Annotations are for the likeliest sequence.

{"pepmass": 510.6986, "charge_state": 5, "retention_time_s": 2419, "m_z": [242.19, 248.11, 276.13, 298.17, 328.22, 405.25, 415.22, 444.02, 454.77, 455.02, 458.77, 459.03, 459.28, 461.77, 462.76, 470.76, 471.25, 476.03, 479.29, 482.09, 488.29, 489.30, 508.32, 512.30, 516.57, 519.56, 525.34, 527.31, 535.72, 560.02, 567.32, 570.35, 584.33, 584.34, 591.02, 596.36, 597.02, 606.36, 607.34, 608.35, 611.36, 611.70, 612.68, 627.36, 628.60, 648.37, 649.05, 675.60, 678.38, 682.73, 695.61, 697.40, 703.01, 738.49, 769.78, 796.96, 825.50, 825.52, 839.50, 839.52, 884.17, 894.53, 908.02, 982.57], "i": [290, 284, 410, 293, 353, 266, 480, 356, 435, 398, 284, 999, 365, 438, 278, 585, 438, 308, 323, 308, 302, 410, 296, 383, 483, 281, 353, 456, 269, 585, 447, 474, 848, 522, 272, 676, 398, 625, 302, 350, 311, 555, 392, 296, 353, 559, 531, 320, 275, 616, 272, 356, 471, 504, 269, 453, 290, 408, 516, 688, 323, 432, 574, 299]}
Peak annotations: 405.25 b7(2+), 470.76 b8(2+), 479.29 b12(3+), 527.31 b4, 584.33 b5, 607.34 y5, 648.37 b16(3+), 697.40 b17(3+), 796.96 y13-NH3(2+), 839.50 b14(2+), 908.02 b15(2+)
Possible peptides:
1) LARWGPKMLLLRLEHQFALKE - 90%
Modifications: none; Error: +4.0 ppm; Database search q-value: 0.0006; From protein: Lysosomal alpha-mannosidase (Man2b1, O09159); Position in protein: 906-926

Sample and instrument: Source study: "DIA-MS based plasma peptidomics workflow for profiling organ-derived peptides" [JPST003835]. Sample organism: Mus musculus. Recorded for this sample: material: kidney; extract: endogenous peptide extract. The peptides under study were measured in the absence of a protease digestion step. Recorded on timsTOF HT.